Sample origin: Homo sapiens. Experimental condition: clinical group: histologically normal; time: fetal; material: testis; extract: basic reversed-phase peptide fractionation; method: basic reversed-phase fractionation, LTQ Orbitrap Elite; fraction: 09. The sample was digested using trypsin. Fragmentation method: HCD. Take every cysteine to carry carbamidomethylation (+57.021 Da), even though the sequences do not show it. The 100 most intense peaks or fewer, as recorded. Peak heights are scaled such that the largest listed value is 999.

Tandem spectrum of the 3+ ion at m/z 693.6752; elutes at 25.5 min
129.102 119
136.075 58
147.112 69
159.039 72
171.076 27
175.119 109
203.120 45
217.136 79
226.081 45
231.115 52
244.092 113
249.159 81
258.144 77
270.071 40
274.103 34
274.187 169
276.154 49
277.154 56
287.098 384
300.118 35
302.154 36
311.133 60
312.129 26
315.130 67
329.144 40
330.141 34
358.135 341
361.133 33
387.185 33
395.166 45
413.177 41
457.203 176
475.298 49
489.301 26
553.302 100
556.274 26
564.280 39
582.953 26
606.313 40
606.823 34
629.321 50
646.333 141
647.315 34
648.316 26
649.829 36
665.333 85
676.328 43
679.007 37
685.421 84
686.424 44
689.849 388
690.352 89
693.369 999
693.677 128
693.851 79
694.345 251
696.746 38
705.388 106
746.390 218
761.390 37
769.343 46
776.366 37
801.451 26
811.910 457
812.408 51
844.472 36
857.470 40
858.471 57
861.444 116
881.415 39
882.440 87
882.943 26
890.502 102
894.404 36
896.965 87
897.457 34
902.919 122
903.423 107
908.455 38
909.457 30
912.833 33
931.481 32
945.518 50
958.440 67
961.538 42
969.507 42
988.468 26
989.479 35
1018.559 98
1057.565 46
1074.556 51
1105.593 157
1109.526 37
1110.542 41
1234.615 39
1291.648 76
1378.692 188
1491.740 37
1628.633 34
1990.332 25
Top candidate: [+43.0058]-DQAVMISGESGAGKTEATKR
Estimated confidence: secure
Next best: -
Mods: carbamylation on the N-terminus
Molecular formula: C83H143N27O33S
Theoretical neutral mass: 2078.0062 Da
Share of listed intensity explained: 47%
Organism: Homo sapiens
Precursor neutral mass: 2078.004 Da
Residues the ladder does not order: G8-E9, G13-K14, T15-E16, A17-K19
Assignments: 175.12 y(1), 475.30 y(4), 705.39 y(6), 890.50 y(8), 961.54 y(9), 1018.56 y(10), 1105.59 y(11), 553.30 y(11)(2+), 1291.65 y(13), 646.33 y(13)(2+), 1378.69 y(14), 689.85 y(14)(2+), 746.39 y(15)(2+), 811.91 y(16)(2+), 861.44 y(17)(2+), 896.97 y(18)(2+), 159.04 b(1), 287.10 b(2), 358.14 b(3), 457.20 b(4), 270.07 b(2)-NH3, 330.14 a(3), 693.68 parent(3+), 203.12 int(VM-CO), 231.12 int(VM), 258.14 int(ISG), 274.10 int(SGE), 302.15 int(AVM), 361.13 int(SGES), 387.19 int(ISGE), 690.35 y(14)(2+) iso1, 812.41 y(16)(2+) iso1